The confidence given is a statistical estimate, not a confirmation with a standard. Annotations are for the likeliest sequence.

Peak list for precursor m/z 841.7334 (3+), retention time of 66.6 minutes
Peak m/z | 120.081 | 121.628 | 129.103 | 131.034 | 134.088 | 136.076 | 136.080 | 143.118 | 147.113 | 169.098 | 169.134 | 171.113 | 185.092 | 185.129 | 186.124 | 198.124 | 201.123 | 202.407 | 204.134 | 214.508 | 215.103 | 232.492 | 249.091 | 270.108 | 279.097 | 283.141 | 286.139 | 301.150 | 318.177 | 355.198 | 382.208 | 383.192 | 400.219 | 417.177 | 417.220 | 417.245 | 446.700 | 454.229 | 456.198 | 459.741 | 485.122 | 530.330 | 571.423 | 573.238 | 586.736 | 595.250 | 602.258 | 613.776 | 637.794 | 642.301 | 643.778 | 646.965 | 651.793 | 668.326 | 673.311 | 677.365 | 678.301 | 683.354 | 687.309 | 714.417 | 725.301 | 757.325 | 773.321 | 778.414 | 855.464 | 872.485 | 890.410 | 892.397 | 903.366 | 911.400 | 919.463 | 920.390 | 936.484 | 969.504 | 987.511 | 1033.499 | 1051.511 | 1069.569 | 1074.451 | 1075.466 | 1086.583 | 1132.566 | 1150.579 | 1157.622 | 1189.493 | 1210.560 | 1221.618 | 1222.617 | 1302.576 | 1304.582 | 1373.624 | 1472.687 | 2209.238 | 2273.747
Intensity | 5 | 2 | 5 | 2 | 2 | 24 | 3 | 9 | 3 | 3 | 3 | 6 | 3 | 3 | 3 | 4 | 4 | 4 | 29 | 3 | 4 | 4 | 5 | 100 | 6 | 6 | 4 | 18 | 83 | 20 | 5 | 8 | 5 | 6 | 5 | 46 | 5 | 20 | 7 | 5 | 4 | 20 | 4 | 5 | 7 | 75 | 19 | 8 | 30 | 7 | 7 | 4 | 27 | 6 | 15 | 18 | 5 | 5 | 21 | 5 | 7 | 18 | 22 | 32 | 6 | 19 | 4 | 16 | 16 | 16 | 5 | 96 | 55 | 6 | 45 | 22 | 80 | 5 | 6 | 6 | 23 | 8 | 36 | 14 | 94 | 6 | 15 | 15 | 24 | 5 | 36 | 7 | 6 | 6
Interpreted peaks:
147.11 → y_1
204.13 → y_2
318.18 → y_3
417.25 → y_4
530.33 → y_5
677.37 → y_6
778.41 → y_7
936.48 → y_9
1051.51 → y_10
1150.58 → y_11
1221.62 → y_12
279.10 → b_2
602.26 → b_5
773.32 → b_7
920.39 → b_8
1189.49 → b_11
595.25 → b_11^2
1302.58 → b_12
651.79 → b_12^2
1373.62 → b_13
687.31 → b_13^2
1472.69 → b_14
129.10 → y_1-H2O
186.12 → y_2-H2O
301.15 → y_3-NH3
400.22 → y_4-NH3
714.42 → y_7-CH4SO
872.49 → y_9-CH4SO
919.46 → y_9-NH3
459.74 → y_9-H2O^2
987.51 → y_10-CH4SO
1033.50 → y_10-H2O
1086.58 → y_11-CH4SO
1132.57 → y_11-H2O
1157.62 → y_12-CH4SO
903.37 → b_8-NH3
586.74 → b_11-NH3^2
678.30 → b_13-H2O^2
892.40 → a_8
143.12 → int AV-CO
171.11 → int AV
185.13 → int IA
215.10 → int VD
249.09 → int TM(ox)
270.11 → int PGD
286.14 → int GDI
383.19 → int PGDI
417.18 → int FPGD
454.23 → int PGDIA
456.20 → int HGNF
120.08 → imm(F)
136.08 → imm(Y)
1222.62 → y_12+i
Sequence: YDSVHGNFPGDIAVDGTTM(ox)IVNGK - confident
Modified residues: oxidation on M19 | Molecular formula: C109H167N29O38S | Theoretical neutral mass: 2522.1748 Da | Precursor error: +1.4 ppm | Intensity explained: 83% | Cleavages seen: 16 of 23 | From protein: Glyceraldehyde-3-phosphate dehydrogenase (THSYN_04820, A0A2K8U5N0) | Residues: 48-71 | Species: Candidatus Thiodictyon | Residues whose order the peaks leave open: Y1-D2, S3-H5, G6-N7, P9-D11, G16-T17

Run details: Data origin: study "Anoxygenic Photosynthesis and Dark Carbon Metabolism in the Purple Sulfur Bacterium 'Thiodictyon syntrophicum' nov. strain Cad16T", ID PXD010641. Source organism: Candidatus Thiodictyon syntrophicum str. Cad16. Proteolysis: trypsin. These are HCD spectra acquired on Q Exactive.